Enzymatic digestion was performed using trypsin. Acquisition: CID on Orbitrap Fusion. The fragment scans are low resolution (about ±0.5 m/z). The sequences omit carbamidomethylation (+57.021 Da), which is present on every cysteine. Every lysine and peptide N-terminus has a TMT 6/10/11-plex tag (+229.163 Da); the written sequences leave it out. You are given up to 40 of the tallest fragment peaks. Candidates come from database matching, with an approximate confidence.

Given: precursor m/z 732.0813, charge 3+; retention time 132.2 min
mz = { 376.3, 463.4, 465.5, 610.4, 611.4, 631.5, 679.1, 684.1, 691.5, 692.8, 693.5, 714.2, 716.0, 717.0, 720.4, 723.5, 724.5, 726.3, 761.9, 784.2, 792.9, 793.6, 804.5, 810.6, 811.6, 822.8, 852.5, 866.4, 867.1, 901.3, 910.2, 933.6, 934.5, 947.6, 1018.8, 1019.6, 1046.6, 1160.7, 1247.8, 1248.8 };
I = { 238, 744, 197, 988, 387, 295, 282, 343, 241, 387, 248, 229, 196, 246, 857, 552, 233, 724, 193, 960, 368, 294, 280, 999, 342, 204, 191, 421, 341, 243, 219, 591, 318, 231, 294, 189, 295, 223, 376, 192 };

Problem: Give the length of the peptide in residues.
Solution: The peptide has 15 residues.

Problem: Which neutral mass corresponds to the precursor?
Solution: It comes to 2193.222 Da, via (m/z − 1.00728) × 3.

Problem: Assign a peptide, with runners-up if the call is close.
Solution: YGQLIEINSHSLFSK
Estimated probability: 0.99

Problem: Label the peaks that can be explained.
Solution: y(1) = 376.3, y(2) = 463.4, y(3) = 610.4, y(3) isotope = 611.4, y(9)++ = 631.5, b(10)-H2O++ = 684.1, b(4) = 691.5, b(10)++ = 692.8, y(4) = 723.5, y(4) isotope = 724.5, prec-H2O+++ = 726.3, b(12)-H2O++ = 784.2, b(12)++ = 792.9, b(5) = 804.5, y(5) = 810.6, y(5) isotope = 811.6, b(13)++ = 866.4, b(14)++ = 910.2, b(6) = 933.6, b(6) isotope = 934.5, y(6) = 947.6, b(7) = 1046.6, b(8) = 1160.7, b(9) = 1247.8, b(9) isotope = 1248.8